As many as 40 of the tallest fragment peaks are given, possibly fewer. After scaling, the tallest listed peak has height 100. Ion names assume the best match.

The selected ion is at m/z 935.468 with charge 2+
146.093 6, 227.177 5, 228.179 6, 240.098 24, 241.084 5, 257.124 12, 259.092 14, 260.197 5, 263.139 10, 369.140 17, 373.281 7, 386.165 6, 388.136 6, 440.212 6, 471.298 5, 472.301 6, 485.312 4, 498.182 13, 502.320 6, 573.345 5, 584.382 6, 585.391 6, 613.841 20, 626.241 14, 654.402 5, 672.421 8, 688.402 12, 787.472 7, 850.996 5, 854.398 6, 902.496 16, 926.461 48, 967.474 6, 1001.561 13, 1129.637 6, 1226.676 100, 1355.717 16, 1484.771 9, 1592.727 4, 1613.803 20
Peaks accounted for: y2 at 260.197 | y3 at 373.281 | y4 at 502.320 | y5 at 688.402 | y6 at 787.472 | y7 at 902.496 | y8 at 1001.561 | y10 at 1226.676 | y10 2+ at 613.841 | y11 at 1355.717 | y12 at 1484.771 | y13 at 1613.803 | b2 at 257.124 | b3 at 386.165 | b2-NH3 at 240.098 | b3-NH3 at 369.140 | b4-NH3 at 498.182 | b5-H2O at 626.241 | b13-H2O at 1592.727 | p-H2O 2+ at 926.461 | internal LL at 227.177 | internal EE-H2O at 241.084 | internal EE at 259.092 | internal EEE at 388.136 | internal PQVD at 440.212
Candidate: QQEEEPQVDVWELLK - 99%
PTMs: none
Molecular formula: C83H128N20O29
Theoretical neutral mass: 1868.9156 Da
Bonds covered: 11 of 14
From protein: Myosin-binding protein C, slow-type (MYBPC1, Q00872)
Location: 201-215
Species: Homo sapiens
Order not fixed by the main ion series: P6-Q7, L14-K15

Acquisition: Organism(s): Homo sapiens. Protein digestion was performed with trypsin. Fragmentation: HCD.